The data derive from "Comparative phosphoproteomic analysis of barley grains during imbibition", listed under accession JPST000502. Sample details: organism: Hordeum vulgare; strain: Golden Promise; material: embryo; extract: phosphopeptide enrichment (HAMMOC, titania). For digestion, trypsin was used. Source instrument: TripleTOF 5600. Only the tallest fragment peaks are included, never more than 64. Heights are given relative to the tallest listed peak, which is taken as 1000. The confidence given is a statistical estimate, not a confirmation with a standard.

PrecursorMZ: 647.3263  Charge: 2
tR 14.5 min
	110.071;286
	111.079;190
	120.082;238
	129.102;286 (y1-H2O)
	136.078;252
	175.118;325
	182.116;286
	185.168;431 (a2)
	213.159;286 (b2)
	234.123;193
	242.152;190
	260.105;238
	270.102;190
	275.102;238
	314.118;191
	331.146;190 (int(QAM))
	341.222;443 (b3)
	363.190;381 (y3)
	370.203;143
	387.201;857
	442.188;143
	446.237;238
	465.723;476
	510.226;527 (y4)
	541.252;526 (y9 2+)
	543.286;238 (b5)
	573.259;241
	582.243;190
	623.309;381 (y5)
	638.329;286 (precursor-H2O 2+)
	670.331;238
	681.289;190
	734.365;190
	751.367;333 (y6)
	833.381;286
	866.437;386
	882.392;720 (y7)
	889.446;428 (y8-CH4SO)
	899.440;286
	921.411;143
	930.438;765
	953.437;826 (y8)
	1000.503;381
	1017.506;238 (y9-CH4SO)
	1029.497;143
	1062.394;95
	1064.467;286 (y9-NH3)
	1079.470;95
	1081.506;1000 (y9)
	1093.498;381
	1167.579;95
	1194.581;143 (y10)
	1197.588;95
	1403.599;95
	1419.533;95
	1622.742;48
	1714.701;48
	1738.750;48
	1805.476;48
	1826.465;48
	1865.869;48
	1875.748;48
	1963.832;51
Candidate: VLQAMQLM[Oxidation]TDK
Estimated probability: 0.90
Modified residues: oxidation on M8 | Chemical formula: C54H96N14O18S2 | Calculated monoisotopic mass: 1292.6468 Da | Matched intensity: 46% | Cleavages seen: 8 of 10 | Precursor neutral mass: 1292.638 Da